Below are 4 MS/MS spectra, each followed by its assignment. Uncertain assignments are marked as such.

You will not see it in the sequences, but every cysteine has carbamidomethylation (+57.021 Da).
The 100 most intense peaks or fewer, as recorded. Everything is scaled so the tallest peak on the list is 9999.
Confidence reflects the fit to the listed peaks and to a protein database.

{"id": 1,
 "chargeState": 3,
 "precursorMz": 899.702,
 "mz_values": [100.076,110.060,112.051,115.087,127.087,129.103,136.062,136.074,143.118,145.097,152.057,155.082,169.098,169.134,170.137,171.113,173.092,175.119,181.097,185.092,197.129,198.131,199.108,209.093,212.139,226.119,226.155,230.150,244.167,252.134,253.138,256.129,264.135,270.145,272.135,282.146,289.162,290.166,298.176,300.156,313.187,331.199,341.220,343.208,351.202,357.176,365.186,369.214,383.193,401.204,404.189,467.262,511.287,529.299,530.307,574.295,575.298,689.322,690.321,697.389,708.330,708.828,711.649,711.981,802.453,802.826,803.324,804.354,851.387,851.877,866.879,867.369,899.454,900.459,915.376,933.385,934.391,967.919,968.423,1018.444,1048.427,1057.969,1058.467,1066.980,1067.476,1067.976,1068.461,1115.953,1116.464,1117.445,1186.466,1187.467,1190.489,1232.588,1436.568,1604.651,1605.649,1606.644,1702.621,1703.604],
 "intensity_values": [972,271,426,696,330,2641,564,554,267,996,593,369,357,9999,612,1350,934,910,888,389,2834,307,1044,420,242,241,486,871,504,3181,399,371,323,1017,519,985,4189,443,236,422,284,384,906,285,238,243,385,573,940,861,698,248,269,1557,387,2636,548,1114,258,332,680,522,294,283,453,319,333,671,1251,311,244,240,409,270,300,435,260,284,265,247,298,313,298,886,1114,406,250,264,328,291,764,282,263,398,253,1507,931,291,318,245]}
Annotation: 289.162 (y2) | 252.134 (b3-H2O) | 574.295 (y5) | 529.299 (PTTTK internal) | 689.322 (y6) | 270.145 (b3) | 145.097 (a2) | 282.146 (PTT-H2O internal) | 173.092 (b2) | 175.119 (y1) | 341.220 (a4) | 401.204 (PTTT internal) | 404.189 (y3) | 804.354 (y7) | 369.214 (b4) | 136.074 (imm. Y) | 575.298 (y5 isotope) | 272.135 (y2-NH3) | 290.166 (y2 isotope) | 933.385 (y8) | 300.156 (PTT internal) | 253.138 (b3-H2O isotope) | 1232.588 (b12) | 530.307 (PTTTK internal isotope) | 331.199 (TTK internal) | 155.082 (b2-H2O) | 1116.464 (y20-H3PO4++ isotope) | 1702.621 (y15-H3PO4) | 915.376 (y8-H2O) | 1048.427 (y9) | 1117.445 (y10-H3PO4) | 313.187 (TTK-H2O internal) | 1115.953 (y20-H3PO4++) | 934.391 (y8 isotope) | 690.321 (y6 isotope) | 351.202 (b4-H2O) | 298.176 (TPV internal)
What it could be:
  ATPVPTTTKPAS[+79.9663]YSS[+79.9663]DEDDGIDNR	0.15
  ATPVPT[+79.9663]TTKPASYSS[+79.9663]DEDDGIDNR	0.10
  ATPVPTT[+79.9663]TKPASYSS[+79.9663]DEDDGIDNR	0.10
  ATPVPT[+79.9663]TTKPASYS[+79.9663]SDEDDGIDNR	0.10
  something unlisted	0.55

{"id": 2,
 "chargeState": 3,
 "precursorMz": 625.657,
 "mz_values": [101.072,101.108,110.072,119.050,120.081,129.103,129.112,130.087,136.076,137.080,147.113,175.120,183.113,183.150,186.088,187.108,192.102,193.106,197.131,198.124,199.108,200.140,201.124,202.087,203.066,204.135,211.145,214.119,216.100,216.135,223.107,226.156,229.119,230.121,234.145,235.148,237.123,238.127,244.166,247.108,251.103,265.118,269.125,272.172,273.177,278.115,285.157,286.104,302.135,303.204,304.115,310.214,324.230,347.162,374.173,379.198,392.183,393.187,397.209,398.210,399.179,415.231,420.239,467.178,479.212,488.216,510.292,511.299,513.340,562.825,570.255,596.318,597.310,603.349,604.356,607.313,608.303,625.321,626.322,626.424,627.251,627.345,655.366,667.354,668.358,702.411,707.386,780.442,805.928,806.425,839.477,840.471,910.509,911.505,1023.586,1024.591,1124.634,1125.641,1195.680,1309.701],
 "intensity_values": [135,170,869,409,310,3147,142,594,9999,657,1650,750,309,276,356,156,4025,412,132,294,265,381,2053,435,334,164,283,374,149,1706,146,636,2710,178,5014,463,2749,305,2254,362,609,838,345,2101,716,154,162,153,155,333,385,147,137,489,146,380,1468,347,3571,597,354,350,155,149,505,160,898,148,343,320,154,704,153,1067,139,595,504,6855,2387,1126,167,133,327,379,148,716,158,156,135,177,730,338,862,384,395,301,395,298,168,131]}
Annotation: 136.076 (imm. Y) | 129.103 (y1-H2O) | 237.123 (a2) | 244.166 (y2) | 147.113 (y1) | 603.349 (y6) | 110.072 (imm. H) | 910.509 (y9) | 265.118 (b2) | 839.477 (y8) | 702.411 (y7) | 137.080 (imm. Y isotope) | 226.156 (y2-H2O) | 130.087 (y1-NH3) | 1023.586 (y10) | 1124.634 (y11) | 304.115 (TSD internal) | 911.505 (y9 isotope) | 247.108 (b2-H2O) | 655.366 (y13++) | 562.825 (y11++) | 238.127 (a2 isotope) | 1024.591 (y10 isotope) | 1125.641 (y11 isotope) | 806.425 (y16++ isotope) | 101.108 (imm. K) | 1195.680 (y12) | 285.157 (VNA internal) | 302.135 (SDV internal) | 420.239 (y8++) | 286.104 (TSD-H2O internal) | 467.178 (b4) | 604.356 (y6 isotope) | 805.928 (y16++)
What it could be:
  YTSDVNATLAHVGSSKPK	0.99
Modified residues: none; Chemical formula: C81H131N23O28; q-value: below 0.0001; Protein's organism: Neurospora crassa

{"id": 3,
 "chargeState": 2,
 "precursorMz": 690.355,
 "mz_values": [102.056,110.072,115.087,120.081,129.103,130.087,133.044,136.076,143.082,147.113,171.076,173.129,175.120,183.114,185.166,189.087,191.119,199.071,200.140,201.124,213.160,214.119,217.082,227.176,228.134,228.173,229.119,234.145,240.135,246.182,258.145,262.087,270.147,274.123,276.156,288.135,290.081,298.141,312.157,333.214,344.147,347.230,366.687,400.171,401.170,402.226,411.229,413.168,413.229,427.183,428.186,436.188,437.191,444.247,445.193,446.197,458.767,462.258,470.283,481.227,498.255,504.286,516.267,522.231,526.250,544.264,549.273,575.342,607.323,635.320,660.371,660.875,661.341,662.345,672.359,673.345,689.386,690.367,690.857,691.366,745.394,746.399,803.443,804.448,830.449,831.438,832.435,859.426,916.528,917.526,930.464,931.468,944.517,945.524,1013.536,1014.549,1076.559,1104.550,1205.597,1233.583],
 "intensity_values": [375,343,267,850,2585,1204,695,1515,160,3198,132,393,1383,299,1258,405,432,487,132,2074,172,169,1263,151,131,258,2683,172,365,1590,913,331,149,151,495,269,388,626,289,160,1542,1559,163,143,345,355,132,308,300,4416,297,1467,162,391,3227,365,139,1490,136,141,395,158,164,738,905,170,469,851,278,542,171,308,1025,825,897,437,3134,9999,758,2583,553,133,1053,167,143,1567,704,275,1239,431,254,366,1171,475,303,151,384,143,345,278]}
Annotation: 147.113 (y1) | 129.103 (y1-H2O) | 831.438 (b7) | 136.076 (imm. Y) | 436.188 (y3) | 916.528 (a8) | 130.087 (y1-NH3) | 944.517 (b8) | 803.443 (a7) | 258.145 (y2-H2O) | 522.231 (b4) | 832.435 (b7 isotope) | 133.044 (imm. C(cam)) | 745.394 (y6) | 635.320 (b5) | 276.156 (y2) | 945.524 (b8 isotope) | 549.273 (y4) | 917.526 (a8 isotope) | 1076.559 (a9) | 102.056 (imm. E) | 1205.597 (a10) | 607.323 (a5) | 1233.583 (b10) | 544.264 (b9-NH3++) | 804.448 (a7 isotope) | 366.687 (b6++) | 437.191 (y3 isotope) | 1104.550 (b9) | 746.399 (y6 isotope)
What it could be:
  YSDRIPVICEK	0.99
Modified residues: only the fixed ones; Chemical formula: C60H98N16O19S; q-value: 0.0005; Protein's organism: Neurospora crassa

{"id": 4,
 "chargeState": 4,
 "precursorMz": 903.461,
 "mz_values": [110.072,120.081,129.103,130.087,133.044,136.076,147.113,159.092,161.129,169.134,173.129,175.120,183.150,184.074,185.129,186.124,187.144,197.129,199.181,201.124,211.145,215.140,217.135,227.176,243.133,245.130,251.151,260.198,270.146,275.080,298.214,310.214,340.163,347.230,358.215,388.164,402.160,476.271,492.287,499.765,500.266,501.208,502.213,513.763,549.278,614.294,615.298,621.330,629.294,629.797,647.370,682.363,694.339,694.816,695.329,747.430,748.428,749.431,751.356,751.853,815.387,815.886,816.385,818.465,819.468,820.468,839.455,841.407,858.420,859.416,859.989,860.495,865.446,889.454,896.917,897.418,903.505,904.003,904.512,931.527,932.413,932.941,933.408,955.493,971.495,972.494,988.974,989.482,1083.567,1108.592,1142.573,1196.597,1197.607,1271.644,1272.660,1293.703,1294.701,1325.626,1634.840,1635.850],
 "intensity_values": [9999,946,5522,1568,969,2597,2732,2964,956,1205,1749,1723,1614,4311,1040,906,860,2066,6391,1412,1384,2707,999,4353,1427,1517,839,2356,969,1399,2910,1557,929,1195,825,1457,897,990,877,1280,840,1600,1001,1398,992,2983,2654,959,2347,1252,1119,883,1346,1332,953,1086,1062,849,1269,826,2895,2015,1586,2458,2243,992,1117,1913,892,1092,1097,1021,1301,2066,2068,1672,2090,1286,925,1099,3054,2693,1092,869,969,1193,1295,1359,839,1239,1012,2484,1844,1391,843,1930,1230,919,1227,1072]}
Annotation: 110.072 (imm. H) | 129.103 (y1-H2O) | 298.214 (ALL internal) | 815.387 (b14++) | 147.113 (y1) | 136.076 (imm. Y) | 260.198 (y2) | 629.294 (b11++) | 896.917 (b15++) | 889.454 (b8) | 815.886 (b14++ isotope) | 897.418 (b15++ isotope) | 816.385 (b14++ 2nd isotope) | 130.087 (y1-NH3) | 513.763 (b9++) | 1271.644 (y11) | 989.482 (b17++ isotope) | 694.816 (b12++) | 988.974 (b17++) | 751.356 (b13++) | 629.797 (b11++ isotope) | 1108.592 (y10) | 549.278 (b10++) | 133.044 (imm. C(cam)) | 120.081 (imm. F) | 751.853 (b13++ isotope)
What it could be:
  DRFVLSNGHACMLQYALLHLYGYALTIDDLK	0.90
Modified residues: only the fixed ones; Chemical formula: C164H252N42O46S2; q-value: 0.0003; Protein's organism: Neurospora crassa

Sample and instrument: The sample analysed here came from Neurospora crassa. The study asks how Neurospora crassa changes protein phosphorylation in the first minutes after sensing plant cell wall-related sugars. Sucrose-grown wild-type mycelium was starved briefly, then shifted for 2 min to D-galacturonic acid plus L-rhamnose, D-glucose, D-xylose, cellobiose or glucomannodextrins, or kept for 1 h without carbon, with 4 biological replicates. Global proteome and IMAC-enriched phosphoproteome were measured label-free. The peptides result from digestion with trypsin. Spectra from Q Exactive.